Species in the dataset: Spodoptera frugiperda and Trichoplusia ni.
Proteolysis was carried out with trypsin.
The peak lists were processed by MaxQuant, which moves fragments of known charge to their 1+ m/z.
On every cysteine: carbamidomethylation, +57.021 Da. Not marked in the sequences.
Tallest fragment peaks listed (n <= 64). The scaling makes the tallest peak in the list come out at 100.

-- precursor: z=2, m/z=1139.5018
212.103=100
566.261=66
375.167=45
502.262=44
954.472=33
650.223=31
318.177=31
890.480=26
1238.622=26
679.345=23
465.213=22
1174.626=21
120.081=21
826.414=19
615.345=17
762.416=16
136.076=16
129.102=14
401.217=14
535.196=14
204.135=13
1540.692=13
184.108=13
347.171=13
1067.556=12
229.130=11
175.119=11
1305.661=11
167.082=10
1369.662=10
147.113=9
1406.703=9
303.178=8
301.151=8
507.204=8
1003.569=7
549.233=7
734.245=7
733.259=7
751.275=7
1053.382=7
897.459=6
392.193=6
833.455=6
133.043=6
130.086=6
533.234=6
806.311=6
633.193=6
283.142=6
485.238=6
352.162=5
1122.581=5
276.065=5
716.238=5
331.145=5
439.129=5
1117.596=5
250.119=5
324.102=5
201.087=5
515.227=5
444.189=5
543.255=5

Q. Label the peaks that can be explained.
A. 147.113: y1+ | 204.135: y2+ | 318.177: y3+ | 465.213: y4+ | 566.261: y5+ | 679.345: y6+ | 826.414: y7+ | 897.459: y8+ | 954.472: y9+ | 1067.556: y10+ | 1238.622: y12+ | 1369.662: y13+ | 533.234: b5+ | 129.102: y1-H2O+ | 130.086: y1-NH3+ | 301.151: y3-NH3+ | 401.217: y4-CH4SO+ | 502.262: y5-CH4SO+ | 549.233: y5-NH3+ | 615.345: y6-CH4SO+ | 762.416: y7-CH4SO+ | 833.455: y8-CH4SO+ | 890.480: y9-CH4SO+ | 1117.596: y11-CH4SO+ | 1174.626: y12-CH4SO+ | 1305.661: y13-CH4SO+ | 1406.703: y14-CH4SO+ | 352.162: b4-H2O+ | 515.227: b5-H2O+ | 283.142: int. APN | 375.167: int. PNY | 439.129: int. YCD | 535.196: int. PNYC | 650.223: int. PNYCD | 751.275: int. PNYCDT | 120.081: immonium F | 133.043: immonium C(cam) | 136.076: immonium Y

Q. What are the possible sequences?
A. SAPNYCDTMGNLGAFITM[Oxidation]NGK
Reliability: 99%